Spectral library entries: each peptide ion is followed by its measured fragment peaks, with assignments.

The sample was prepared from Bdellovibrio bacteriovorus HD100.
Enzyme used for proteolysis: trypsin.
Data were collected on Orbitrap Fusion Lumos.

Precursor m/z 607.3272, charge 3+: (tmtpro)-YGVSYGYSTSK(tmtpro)
-----
1094.545[552] b_7
1066.551[549] a_7
1057.598[693]
1056.560[502]
1052.534[806]
931.483[6367] b_6
874.462[1493] b_5
856.447[769] b_5-H2O
846.466[773] a_5
765.354[461]
726.431[2917] y_4
711.399[6265] b_4
693.388[3894] b_4-H2O
690.410[1713]
639.398[3018] y_3
624.367[4326] b_3
596.372[1282] a_3
538.351[6108] y_2
525.298[2382] b_2
508.342[517]
468.276[1301] b_1
451.319[4739] y_1
428.731[677]
388.289[562]
347.197[949]
345.709[897]
308.124[609] internal SYG
305.215[1089] intact tag
299.061[1838]
295.103[513]
251.103[561] internal SY
239.095[2993]
230.170[1100]
226.828[1731]
226.811[771]
225.043[3167]
223.108[856] internal SY-CO
221.083[1191]
167.055[1036]
136.076[10000] immonium Y
-----
Match probability: 0.99

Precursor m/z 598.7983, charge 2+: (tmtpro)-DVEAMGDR
-----
1067.458[939]
1039.461[10000]
1037.453[5323]
1035.608[917]
1035.455[4350]
1022.458[1025]
1021.439[1066]
967.426[430]
965.420[383]
964.414[260]
907.447[290] b_6
892.381[336]
850.432[572] b_5
821.506[375]
777.355[4873] y_7
746.436[311]
719.388[1436] b_4
678.287[310] y_6
648.352[1517] b_3
647.442[685]
620.353[323] a_3
589.791[490] prec-H2O(2+)
577.786[355]
550.317[381]
549.244[1785] y_5
532.216[300] y_5-NH3
519.309[478] b_2
478.207[475] y_4
463.283[312]
461.184[261] y_4-NH3
451.320[738]
420.241[1137] b_1
376.252[319]
347.165[358] y_3
330.140[680] y_3-NH3
300.155[343] internal VEA
230.170[518]
226.830[686]
226.814[727]
175.119[2729] y_1
-----
Match probability: 0.99

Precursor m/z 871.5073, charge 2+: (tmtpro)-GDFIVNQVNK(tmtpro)
-----
1586.890[4292]
1584.880[6488]
1580.871[7376]
1569.868[1307]
1567.861[1228]
1563.847[2018]
1437.798[1075]
1309.707[903]
1291.693[1783] b_9
1265.750[1957] y_8
1177.653[3151] b_8
1118.681[1270] y_7
1078.584[5536] b_7
1050.587[905] a_7
1005.599[4317] y_6
967.550[1510]
950.525[4184] b_6
906.532[5974] y_5
889.506[1353] y_5-NH3
862.994[4065] prec-NH3(2+)
862.509[1033] prec-H2O(2+)
848.998[598]
836.482[7498] b_5
808.486[947] a_5
792.489[2351] y_4
775.464[970] y_4-NH3
737.414[10000] b_4
709.419[2867] a_4
664.430[3896] y_3
624.331[6916] b_3
596.336[1398] a_3
565.362[7484] y_2
477.262[7157] b_2
451.320[4892] y_1
388.287[1864]
362.235[1273] b_1
305.214[2628] intact tag
233.180[1489]
230.170[2507]
226.822[2768]
-----
Match probability: 0.99